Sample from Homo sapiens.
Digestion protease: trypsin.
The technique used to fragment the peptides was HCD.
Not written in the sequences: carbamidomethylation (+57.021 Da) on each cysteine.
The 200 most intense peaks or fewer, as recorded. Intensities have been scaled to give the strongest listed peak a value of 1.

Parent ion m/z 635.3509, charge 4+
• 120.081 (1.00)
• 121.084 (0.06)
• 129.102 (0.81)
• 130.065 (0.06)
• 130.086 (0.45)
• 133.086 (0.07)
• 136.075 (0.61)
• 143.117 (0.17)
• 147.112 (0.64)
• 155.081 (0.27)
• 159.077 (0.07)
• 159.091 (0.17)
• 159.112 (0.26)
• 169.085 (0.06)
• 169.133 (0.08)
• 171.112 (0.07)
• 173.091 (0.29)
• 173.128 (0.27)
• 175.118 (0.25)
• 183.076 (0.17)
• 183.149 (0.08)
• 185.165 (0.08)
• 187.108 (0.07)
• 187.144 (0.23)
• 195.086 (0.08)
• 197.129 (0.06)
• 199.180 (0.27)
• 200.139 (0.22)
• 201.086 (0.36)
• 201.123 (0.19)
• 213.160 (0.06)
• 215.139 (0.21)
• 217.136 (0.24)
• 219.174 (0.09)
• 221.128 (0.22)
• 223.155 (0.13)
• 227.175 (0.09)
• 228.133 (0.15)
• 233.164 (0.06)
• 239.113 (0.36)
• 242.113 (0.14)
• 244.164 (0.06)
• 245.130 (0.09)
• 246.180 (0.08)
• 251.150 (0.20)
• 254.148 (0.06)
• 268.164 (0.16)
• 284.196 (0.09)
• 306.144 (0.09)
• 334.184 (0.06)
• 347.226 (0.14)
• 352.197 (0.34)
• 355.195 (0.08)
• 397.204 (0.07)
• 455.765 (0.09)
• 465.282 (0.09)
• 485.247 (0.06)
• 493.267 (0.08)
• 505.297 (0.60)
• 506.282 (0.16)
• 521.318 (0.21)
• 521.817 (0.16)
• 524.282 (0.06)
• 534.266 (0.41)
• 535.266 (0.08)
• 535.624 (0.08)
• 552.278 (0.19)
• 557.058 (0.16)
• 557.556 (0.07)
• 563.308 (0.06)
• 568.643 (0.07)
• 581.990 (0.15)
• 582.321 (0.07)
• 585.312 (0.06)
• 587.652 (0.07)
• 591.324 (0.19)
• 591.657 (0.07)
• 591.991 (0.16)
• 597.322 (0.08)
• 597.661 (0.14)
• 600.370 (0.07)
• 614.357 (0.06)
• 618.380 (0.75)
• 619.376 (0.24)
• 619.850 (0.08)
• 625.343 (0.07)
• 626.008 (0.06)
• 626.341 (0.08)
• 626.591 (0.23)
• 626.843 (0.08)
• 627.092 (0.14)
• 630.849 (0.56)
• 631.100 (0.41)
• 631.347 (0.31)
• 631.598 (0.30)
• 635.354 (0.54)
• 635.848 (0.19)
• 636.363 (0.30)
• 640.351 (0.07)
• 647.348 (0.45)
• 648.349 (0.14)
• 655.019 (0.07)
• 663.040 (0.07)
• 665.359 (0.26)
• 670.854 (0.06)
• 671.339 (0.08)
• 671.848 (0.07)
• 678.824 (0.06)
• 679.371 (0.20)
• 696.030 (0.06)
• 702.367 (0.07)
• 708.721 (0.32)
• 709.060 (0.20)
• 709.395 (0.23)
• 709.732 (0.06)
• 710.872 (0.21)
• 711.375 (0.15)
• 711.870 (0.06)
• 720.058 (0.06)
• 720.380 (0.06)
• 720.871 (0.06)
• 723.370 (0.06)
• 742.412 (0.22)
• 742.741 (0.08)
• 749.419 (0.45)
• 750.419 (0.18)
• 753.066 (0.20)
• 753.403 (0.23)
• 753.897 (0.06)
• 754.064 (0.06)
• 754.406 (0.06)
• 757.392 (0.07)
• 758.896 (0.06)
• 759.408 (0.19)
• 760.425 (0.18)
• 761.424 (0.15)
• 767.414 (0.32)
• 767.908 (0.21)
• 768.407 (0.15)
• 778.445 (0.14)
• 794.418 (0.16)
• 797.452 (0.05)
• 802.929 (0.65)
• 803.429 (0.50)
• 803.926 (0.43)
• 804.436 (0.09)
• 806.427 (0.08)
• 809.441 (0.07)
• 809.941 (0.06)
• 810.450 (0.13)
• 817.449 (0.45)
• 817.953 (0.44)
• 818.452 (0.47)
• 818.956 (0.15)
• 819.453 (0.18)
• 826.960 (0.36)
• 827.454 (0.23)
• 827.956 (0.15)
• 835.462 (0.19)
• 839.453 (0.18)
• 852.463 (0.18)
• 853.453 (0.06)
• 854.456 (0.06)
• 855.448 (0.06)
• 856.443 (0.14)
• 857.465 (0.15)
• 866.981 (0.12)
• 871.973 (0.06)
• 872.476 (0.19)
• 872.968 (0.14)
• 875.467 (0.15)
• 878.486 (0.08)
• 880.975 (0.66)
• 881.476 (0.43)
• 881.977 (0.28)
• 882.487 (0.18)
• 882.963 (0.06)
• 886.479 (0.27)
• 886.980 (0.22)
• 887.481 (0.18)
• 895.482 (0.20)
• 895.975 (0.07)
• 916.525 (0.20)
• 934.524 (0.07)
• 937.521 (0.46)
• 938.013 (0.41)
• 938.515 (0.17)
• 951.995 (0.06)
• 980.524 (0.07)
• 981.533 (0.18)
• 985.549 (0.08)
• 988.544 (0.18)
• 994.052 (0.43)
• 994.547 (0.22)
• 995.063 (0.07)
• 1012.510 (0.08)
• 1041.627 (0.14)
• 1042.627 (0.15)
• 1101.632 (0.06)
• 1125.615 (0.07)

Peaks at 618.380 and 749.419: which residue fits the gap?
gap=131.039; residue=methionine (M); residue mass=131.040

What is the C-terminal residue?
Lysine, symbol K.

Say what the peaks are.
  147.112 y(1)+ +K
  246.180 y(2)+ +V
  347.226 y(3)+ +T
  505.297 y(5)+ +SA
  618.380 y(6)+ +L
  749.419 y(7)+ +M
  886.479 y(8)+ +H
  334.184 y(9)+++ +N
  710.872 y(12)++ +TRY
  767.414 y(13)++ +L
  802.929 y(14)++ +A
  535.624 y(14)+++
  852.463 y(15)++ +V
  568.643 y(15)+++
  880.975 y(16)++ +G
  587.652 y(16)+++
  937.521 y(17)++ +L
  625.343 y(17)+++
  994.052 y(18)++ +L
  663.040 y(18)+++
  708.721 y(19)+++ +H
  742.412 y(20)+++ +T
  557.058 y(20)++++
  201.086 b(2)+ +EA
  552.278 b(5)+ +ITH
  665.359 b(6)+ +L
  778.445 b(7)+ +L
  835.462 b(8)+ +G
  934.524 b(9)+ +V
  826.960 b(15)++
  895.482 b(16)++ +H
  597.322 b(16)+++
  129.102 y(1)-H2O+
  130.086 y(1)-NH3+
  201.123 y(4)-NH3++
  600.370 y(6)-H2O+
  702.367 y(12)-NH3++
  758.896 y(13)-NH3++
  794.418 y(14)-NH3++
  871.973 y(16)-H2O++
  985.549 y(18)-NH3++
  183.076 b(2)-H2O+
  397.204 b(4)-H2O+
  534.266 b(5)-H2O+
  647.348 b(6)-H2O+
  760.425 b(7)-H2O+
  817.449 b(8)-H2O+
  916.525 b(9)-H2O+
  951.995 b(17)-H2O++
  173.091 a(2)+
  524.282 a(5)+
  630.849 precursor-H2O++++
  631.100 precursor-NH3++++
  635.354 precursor++++
  143.117 int(LG-CO)
  159.077 int(SA)
  171.112 int(LG)
  187.144 int(IT-CO)
  197.129 int(IT-H2O)
  199.180 int(LL-CO)
  215.139 int(IT)
  217.136 int(ML-CO)
  223.155 int(HL-CO)
  227.175 int(LL)
  228.133 int(GVA)
  239.113 int(TH)
  245.130 int(ML)
  251.150 int(HL)
  284.196 int(LLG)
  352.197 int(ITH)
  465.282 int(ITHL)
  136.075 Y immonium
  535.266 b(5)-H2O+ 13C
  597.661 b(16)+++ 13C
  631.347 precursor-NH3++++ 13C
  631.598 precursor-NH3++++ 13C2
  648.349 b(6)-H2O+ 13C
  709.060 y(19)+++ 13C
  709.395 y(19)+++ 13C2
  709.732 y(19)+++ 13C3
  711.375 y(12)++ 13C
  711.870 y(12)++ 13C2
  742.741 y(20)+++ 13C
  750.419 y(7)+ 13C
  761.424 b(7)-H2O+ 13C
  803.429 y(14)++ 13C
  803.926 y(14)++ 13C2
  818.452 b(8)-H2O+ 13C
  819.453 b(8)-H2O+ 13C2
  827.454 b(15)++ 13C
  827.956 b(15)++ 13C2
  881.476 y(16)++ 13C
  881.977 y(16)++ 13C2
  887.481 y(8)+ 13C
  994.547 y(18)++ 13C

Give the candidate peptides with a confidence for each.
EAITHLLGVALTRYNHMLSATVK
Reliability: very high, 99%